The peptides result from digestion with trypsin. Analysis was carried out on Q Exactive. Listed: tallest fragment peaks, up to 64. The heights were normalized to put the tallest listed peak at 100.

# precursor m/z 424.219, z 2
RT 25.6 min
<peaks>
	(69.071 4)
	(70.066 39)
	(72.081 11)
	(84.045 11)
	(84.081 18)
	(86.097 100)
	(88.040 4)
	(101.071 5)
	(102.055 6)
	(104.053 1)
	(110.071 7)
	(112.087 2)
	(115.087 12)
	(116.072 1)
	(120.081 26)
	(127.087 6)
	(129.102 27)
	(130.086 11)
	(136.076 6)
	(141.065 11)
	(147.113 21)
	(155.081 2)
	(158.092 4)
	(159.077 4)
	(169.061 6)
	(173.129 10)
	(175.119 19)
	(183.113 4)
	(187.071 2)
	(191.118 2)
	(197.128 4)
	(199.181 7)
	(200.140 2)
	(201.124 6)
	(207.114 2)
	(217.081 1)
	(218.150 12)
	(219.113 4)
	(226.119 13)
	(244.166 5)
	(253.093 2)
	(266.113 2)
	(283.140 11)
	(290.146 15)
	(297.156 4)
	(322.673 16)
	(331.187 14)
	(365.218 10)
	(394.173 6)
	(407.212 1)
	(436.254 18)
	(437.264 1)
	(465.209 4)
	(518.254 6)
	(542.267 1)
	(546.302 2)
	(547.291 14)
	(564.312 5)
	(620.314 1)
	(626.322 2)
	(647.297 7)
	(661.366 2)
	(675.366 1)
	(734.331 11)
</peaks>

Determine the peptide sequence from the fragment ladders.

A precursor at m/z 424.219 with charge 2+ means a neutral mass of 846.423 Da.

y ions in order from the C-terminus, measured from water plus a proton (19.018):
y1 147.113: +128.095 = K
y2 218.150: +71.037 = A
y3 365.218: +147.068 = F
y4 436.254: +71.036 = A
y5 564.312: +128.058 = Q
y6 661.366: +97.054 = P
How far from the last y ion to MH+? 186.06 = a mass that would fit W, or A + D, or E + G

That gives {186.06}PQAFAK; these steps do not settle the rest.

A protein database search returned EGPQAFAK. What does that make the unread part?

The gap of 186.06 is EG, calculated 186.064.
The whole peptide comes to 846.424 Da, against 846.423 measured.

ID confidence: high
Ions assigned:
  70.066 imm. P
  84.045 imm. E-18
  84.081 imm. K-17
  101.071 imm. Q
  102.055 a1
  120.081 imm. F
  129.102 y1-18
  130.086 y1-17
  147.113 y1
  159.077 a2
  169.061 b2-18
  187.071 b2
  200.140 y2-18
  201.124 y2-17
  218.150 y2
  266.113 b3-18
  283.140 internal-GPQ
  297.156 internal-PQA
  322.673 y6-17^2
  331.187 y6^2
  365.218 y3
  394.173 b4-18
  436.254 y4
  465.209 b5-18
  547.291 y5-17
  564.312 y5
  661.366 y6